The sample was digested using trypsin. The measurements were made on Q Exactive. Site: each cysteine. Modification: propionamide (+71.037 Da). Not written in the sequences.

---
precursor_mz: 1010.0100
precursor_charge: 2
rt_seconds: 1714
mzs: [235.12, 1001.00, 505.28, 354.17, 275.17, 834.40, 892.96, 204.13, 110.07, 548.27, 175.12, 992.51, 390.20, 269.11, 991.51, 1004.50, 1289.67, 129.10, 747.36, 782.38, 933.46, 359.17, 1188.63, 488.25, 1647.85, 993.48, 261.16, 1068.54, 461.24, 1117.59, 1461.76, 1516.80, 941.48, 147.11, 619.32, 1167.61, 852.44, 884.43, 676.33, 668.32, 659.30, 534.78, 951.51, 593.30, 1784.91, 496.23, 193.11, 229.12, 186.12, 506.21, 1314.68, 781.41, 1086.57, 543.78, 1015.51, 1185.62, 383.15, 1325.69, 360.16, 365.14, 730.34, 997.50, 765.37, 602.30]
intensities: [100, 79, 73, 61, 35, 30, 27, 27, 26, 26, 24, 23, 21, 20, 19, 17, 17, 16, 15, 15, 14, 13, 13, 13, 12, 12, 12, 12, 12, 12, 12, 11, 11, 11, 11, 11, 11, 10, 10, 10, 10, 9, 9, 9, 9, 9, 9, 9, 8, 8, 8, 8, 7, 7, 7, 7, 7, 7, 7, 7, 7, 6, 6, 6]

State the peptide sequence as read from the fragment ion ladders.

With m/z 1010.0100 and charge 2+, the precursor has a neutral mass of 2018.005 Da.

y series, C-terminal residue first, counted from water plus a proton (19.018):
y1 147.11: +128.09 = K
y2 204.13: +57.02 = G
y3 275.17: +71.04 = A
y4 390.20: +115.03 = D
y5 461.24: +71.04 = A
y6 548.27: +87.03 = S
y7 676.33: +128.06 = Q
y8 747.36: +71.03 = A
y9 834.40: +87.04 = S
y10 933.46: +99.06 = V
y11 1004.50: +71.04 = A
y12 1117.59: +113.09 = L/I
y13 1188.63: +71.04 = A
y14 1289.67: +101.04 = T
y16 1516.80: +227.13 = a gap consistent with A + R, or L/I + N, or Q + V
y17 1647.85: +131.05 = M
y18 1784.91: +137.06 = H
What is left from the last y ion to MH+: 234.10 = a gap consistent with A + Y, or F + S, or H + P

b ions in order from the N-terminus, measured from a proton (1.007):
b2 235.12: +234.11 = a gap consistent with A + Y, or F + S, or H + P
b? 730.34: +495.22 = a gap of unknown composition
b? 1015.51: +285.17 = a gap of unknown composition
b? 1185.62: +170.11 = a gap consistent with A + V, or G + L/I

These singly charged ions give only part of the sequence: <234.11>HM<227.13>TALAVSAQSADAGK. Mass does not tell L from I, so L stands for either.

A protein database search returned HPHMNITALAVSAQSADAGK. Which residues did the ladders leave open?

The gap of 234.11 is HP, calculated 234.112.
The gap of 227.13 is NI, calculated 227.127.
Calculated mass 2018.000 Da; observed 2018.005 Da.

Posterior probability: 0.99
What each peak is:
110.07	Imm-H
129.10	y1-H2O
147.11	y1
186.12	y2-H2O
204.13	y2
235.12	b2
269.11	HM internal
275.17	y3
354.17	b3-H2O
383.15	HMN internal
390.20	y4
461.24	y5
496.23	HMNI internal
534.78	b10-H2O++
543.78	b10++
548.27	y6
659.30	y7-NH3
676.33	y7
730.34	b6
747.36	y8
834.40	y9
884.43	b8-H2O
892.96	y18++
933.46	y10
941.48	y19++
997.50	b9-H2O
1001.00	prec-H2O++
1004.50	y11
1015.51	b9
1068.54	b10-H2O
1117.59	y12
1167.61	b11-H2O
1185.62	b11
1188.63	y13
1289.67	y14
1325.69	b13-H2O
1516.80	y16
1647.85	y17
1784.91	y18